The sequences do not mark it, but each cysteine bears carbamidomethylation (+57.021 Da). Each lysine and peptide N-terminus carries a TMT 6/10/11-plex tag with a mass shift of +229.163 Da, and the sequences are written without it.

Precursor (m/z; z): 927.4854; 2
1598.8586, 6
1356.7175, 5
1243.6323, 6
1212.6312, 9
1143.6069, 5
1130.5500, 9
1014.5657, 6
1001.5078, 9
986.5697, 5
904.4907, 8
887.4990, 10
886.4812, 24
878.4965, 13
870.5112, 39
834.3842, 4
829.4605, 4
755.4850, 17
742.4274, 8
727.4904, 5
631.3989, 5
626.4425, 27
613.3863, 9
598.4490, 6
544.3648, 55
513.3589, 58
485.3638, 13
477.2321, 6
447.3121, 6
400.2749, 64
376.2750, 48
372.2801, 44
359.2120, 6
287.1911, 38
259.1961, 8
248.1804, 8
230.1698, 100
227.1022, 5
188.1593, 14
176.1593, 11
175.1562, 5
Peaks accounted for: 376.2750 is y1 +K, 447.3121 is y2 +A, 544.3648 is y3 +P, 287.1911 is b1 +G, 400.2749 is b2 +I, 513.3589 is b3 +L, 626.4425 is b4 +L, 755.4850 is b5 +E, 870.5112 is b6 +D, 1014.5657 is b8 +GS, 1143.6069 is b9 +E, 613.3863 is y4-H3PO4, 742.4274 is y5-H3PO4, 829.4605 is y6-H3PO4, 886.4812 is y7-H3PO4, 1001.5078 is y8-H3PO4, 1130.5500 is y9-H3PO4, 1243.6323 is y10-H3PO4, 1356.7175 is y11-H3PO4, 1212.6312 is b10-H3PO4, 259.1961 is a1, 372.2801 is a2, 485.3638 is a3, 598.4490 is a4, 727.4904 is a5, 986.5697 is a8, 878.4965 is precursor-H3PO4++, 230.1698 is intact tag
Peptide: GILLEDGSES[Phospho]PAK
Estimated confidence: 0.99
Elemental formula: C72[13C]8H135N16[15N]2O29P
Calculated monoisotopic mass: 1852.9589 Da
Precursor mass error: -1.4 ppm
Backbone bonds with an ion: 11 of 12
Protein match: Retinoblastoma-like protein 2 (RBL2, Q08999)
Residues: 1103-1115
Organism: Homo sapiens
Precursor neutral mass: 1852.956 Da
Residues the ladder does not order: G7-S8

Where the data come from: The sample analysed here came from Homo sapiens. Sample conditions: strain: KKU-100; material: biliary tract cancer cells; extract: IMAC phosphopeptide enrichment. Digest: trypsin. The measurements were made on Q Exactive.